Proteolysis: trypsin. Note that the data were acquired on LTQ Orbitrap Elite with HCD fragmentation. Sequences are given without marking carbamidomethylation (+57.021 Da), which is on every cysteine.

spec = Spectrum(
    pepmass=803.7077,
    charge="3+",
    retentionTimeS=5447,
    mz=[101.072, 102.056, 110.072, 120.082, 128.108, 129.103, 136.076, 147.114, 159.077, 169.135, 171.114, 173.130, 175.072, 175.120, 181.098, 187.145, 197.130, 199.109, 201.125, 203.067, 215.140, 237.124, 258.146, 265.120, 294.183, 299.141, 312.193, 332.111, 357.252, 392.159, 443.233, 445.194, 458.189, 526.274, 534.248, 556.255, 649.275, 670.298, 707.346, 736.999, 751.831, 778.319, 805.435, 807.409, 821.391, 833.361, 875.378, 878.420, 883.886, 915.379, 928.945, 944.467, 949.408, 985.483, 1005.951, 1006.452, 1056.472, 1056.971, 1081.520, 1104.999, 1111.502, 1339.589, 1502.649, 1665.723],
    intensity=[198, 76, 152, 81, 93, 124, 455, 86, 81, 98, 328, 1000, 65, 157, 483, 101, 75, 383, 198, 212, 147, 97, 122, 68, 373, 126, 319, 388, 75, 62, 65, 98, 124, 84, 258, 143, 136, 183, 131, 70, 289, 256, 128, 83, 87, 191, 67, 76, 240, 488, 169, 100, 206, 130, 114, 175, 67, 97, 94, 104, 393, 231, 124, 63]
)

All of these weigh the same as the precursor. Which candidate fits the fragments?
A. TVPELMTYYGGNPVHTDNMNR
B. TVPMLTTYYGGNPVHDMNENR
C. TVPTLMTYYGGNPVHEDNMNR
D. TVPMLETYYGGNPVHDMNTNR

Option C.

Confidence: very strong
Explained peaks: 175.120 [y(1)]; 534.248 [y(4)]; 649.275 [y(5)]; 778.319 [y(6)]; 915.379 [y(7)]; 458.189 [y(7)^2+]; 1111.502 [y(9)]; 556.255 [y(9)^2+]; 1339.589 [y(12)]; 670.298 [y(12)^2+]; 1502.649 [y(13)]; 751.831 [y(13)^2+]; 1665.723 [y(14)]; 833.361 [y(14)^2+]; 883.886 [y(15)^2+]; 949.408 [y(16)^2+]; 1005.951 [y(17)^2+]; 1056.472 [y(18)^2+]; 1104.999 [y(19)^2+]; 736.999 [y(19)^3+]; 201.125 [b(2)]; 875.378 [y(15)-NH3^2+]; 173.130 [a(2)]; 169.135 [int VP-CO]; 171.114 [int PT-CO]; 181.098 [int PT-H2O]; 187.145 [int TL-CO]; 197.130 [int VP]; 199.109 [int PT]; 215.140 [int TL]; 237.124 [int TY-CO]; 265.120 [int TY]; 294.183 [int PTL-H2O]; 312.193 [int PTL]; 392.159 [int YGGN]; 443.233 [int PTLM]; 707.346 [int PTLMTY]; 102.056 [imm E]; 110.072 [imm H]; 136.076 [imm Y]; 1006.452 [y(17)^2+ 13C]; 1056.971 [y(18)^2+ 13C]